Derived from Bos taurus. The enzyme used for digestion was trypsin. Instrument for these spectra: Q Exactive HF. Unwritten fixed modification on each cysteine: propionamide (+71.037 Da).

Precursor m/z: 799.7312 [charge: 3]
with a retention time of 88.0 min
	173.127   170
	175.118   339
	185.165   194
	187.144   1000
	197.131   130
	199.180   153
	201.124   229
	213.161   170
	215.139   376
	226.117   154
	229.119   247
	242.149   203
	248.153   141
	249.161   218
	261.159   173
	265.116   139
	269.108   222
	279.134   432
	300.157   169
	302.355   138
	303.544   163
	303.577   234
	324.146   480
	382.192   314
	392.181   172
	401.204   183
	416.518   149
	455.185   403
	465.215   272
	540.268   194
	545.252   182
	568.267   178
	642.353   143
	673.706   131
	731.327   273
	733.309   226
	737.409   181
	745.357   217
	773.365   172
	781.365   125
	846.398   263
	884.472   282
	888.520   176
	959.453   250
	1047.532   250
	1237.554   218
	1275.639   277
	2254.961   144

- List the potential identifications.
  {"TLADLQLEYLDLYLMHWPY": 0.99}

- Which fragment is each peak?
  - 187.144: a2
- 197.131: b2-H2O
- 215.139: b2
- 279.134: y2
- 300.157: int LAD
- 382.192: int LMH
- 392.181: int YLD
- 401.204: b4
- 455.185: int MHW
- 465.215: y3
- 545.252: int YLMH
- 568.267: int LMHW
- 642.353: b6
- 733.309: y5
- 737.409: b7-H2O
- 846.398: y6
- 884.472: b8
- 1047.532: b9
- 1237.554: y9
- 1275.639: b11

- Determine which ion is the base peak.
  m/z 187.144 represents a2, namely the first 2 residues (TL), charge 1+, minus CO.

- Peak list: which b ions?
  b2, b4, b6, b8, b9 and b11.

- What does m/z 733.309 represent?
  For m/z 733.309, the assignment is y5: the last 5 residues (MHWPY), charge 1+.